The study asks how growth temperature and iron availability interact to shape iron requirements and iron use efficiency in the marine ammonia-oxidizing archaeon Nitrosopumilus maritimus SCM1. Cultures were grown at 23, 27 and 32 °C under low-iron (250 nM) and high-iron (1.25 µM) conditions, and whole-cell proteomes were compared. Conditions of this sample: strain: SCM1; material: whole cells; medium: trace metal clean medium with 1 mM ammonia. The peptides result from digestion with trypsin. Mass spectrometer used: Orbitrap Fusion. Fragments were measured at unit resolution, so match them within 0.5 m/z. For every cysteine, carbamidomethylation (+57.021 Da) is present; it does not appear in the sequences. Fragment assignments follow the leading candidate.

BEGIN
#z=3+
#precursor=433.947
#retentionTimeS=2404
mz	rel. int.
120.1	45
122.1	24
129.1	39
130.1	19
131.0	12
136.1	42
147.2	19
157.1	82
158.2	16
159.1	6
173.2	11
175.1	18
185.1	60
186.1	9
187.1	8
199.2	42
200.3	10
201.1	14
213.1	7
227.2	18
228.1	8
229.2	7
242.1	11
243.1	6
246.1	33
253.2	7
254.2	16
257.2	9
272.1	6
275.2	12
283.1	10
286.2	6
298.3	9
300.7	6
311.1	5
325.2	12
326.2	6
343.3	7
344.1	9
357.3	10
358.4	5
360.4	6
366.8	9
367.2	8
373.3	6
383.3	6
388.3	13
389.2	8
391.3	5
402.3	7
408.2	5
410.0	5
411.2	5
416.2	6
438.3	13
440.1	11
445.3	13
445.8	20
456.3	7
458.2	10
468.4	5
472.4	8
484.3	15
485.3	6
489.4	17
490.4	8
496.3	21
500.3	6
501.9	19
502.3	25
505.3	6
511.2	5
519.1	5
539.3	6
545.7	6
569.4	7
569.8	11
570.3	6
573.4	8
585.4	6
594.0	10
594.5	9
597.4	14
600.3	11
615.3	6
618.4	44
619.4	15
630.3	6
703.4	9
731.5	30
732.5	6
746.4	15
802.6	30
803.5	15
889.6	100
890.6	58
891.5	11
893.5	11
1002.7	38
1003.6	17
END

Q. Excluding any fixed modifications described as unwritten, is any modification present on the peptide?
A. Nope.

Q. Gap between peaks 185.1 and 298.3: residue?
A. A difference of 113.2 is observed; it matches leucine or isoleucine (L/I), residue mass 113.1.

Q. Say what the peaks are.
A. 147.2: y(1) | 275.2: y(2) | 388.3: y(3) | 489.4: y(4) | 618.4: y(5) | 731.5: y(6) | 802.6: y(7) | 889.6: y(8) | 445.3: y(8)^2+ | 1002.7: y(9) | 501.9: y(9)^2+ | 594.0: y(11)^2+ | 185.1: b(2) | 298.3: b(3) | 569.4: b(6) | 129.1: y(1)-18 | 257.2: y(2)-18 | 157.1: a(2) | 619.4: y(5) 13C | 732.5: y(6) 13C | 803.5: y(7) 13C | 890.6: y(8) 13C | 1003.6: y(9) 13C

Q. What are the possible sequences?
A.
- LAILSAIETLKK (99%)

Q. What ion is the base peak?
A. Ion: y(8). m/z: 889.6. Corresponds to the last 8 residues (SAIETLKK), charge 1+.